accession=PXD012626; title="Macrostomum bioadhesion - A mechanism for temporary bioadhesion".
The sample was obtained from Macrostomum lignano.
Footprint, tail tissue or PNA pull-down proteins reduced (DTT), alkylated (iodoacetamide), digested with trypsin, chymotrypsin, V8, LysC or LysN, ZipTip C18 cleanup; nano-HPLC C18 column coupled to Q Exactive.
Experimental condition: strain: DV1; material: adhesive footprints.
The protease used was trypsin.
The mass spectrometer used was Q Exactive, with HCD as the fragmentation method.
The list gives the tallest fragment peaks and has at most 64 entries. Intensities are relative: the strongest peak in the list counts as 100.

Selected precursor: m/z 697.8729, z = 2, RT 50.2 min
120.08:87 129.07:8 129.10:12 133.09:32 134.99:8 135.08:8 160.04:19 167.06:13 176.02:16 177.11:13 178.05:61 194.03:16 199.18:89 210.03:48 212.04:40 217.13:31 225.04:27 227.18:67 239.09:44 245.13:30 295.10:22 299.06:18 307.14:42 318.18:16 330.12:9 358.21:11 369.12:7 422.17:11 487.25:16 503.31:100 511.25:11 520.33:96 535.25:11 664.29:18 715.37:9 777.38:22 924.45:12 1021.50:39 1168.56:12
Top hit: LIFPFLEIDC(cam)K (0.99)
Molecular formula: C67H103N13O17S | Calculated monoisotopic mass: 1393.7316 Da | Mass error: -0.2 ppm | Explained intensity: 41% | Backbone bonds with an ion: 8 of 10 | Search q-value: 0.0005
Fragment ions:
ion	m/z
a2	199.18
imm F	120.08
b2	227.18
y2	307.14
y8	1021.50
y6	777.38
y5	664.29
int. PFLE	487.25
y7	924.45
y1-H2O	129.10
y9	1168.56
y3	422.17
y4	535.25
y8^2	511.25
int. IFP	358.21
int. PFLEID	715.37